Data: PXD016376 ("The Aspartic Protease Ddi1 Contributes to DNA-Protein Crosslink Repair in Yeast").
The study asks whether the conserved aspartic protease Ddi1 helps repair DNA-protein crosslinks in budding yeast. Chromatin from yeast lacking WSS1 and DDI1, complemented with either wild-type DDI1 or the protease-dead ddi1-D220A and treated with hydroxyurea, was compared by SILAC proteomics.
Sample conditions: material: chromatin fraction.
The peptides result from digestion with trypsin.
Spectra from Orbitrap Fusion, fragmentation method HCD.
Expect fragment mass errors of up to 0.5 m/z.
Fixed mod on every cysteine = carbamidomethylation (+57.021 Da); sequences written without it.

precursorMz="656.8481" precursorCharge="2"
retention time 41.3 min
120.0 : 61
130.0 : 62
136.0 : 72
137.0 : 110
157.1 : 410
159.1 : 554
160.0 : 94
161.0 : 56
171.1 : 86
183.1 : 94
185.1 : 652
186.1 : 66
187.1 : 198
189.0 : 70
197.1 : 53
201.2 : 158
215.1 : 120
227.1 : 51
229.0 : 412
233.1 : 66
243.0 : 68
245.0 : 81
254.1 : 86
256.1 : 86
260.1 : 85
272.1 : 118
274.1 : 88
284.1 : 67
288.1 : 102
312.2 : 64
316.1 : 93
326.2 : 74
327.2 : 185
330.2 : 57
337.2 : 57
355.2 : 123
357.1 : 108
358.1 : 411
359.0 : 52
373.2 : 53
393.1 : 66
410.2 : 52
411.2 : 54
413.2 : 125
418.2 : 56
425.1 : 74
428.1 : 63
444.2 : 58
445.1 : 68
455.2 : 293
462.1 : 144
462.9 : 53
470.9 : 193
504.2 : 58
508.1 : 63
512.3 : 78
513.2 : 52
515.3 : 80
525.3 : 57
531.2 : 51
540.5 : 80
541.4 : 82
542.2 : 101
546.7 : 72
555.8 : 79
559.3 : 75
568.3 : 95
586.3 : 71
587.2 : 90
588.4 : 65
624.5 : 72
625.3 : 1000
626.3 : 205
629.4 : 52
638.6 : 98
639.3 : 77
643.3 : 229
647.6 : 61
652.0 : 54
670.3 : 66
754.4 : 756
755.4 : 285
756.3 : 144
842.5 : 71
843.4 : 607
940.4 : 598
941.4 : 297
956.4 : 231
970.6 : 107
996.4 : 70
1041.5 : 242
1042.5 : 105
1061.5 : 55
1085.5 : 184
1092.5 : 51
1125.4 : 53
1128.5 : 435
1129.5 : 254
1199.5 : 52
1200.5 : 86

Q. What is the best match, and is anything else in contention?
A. IASTWEGIQAAR[Label:13C(6)15N(4)]
Certainty: 0.99

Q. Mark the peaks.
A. [(157.1, "a_2"), (159.1, "immonium W"), (185.1, "y_1 or b_2"), (254.1, "b_3-18"), (256.1, "y_2"), (272.1, "b_3"), (327.2, "y_3"), (355.2, "b_4-18"), (373.2, "b_4"), (455.2, "y_4"), (470.9, "y_8^2+"), (531.2, "a_5"), (541.4, "b_5-18"), (559.3, "b_5"), (568.3, "y_5"), (625.3, "y_6"), (626.3, "y_6 iso1"), (670.3, "b_6-18"), (754.4, "y_7"), (755.4, "y_7 iso1"), (940.4, "y_8"), (941.4, "y_8 iso1"), (1041.5, "y_9"), (1042.5, "y_9 iso1"), (1128.5, "y_10"), (1129.5, "y_10 iso1"), (1199.5, "y_11")]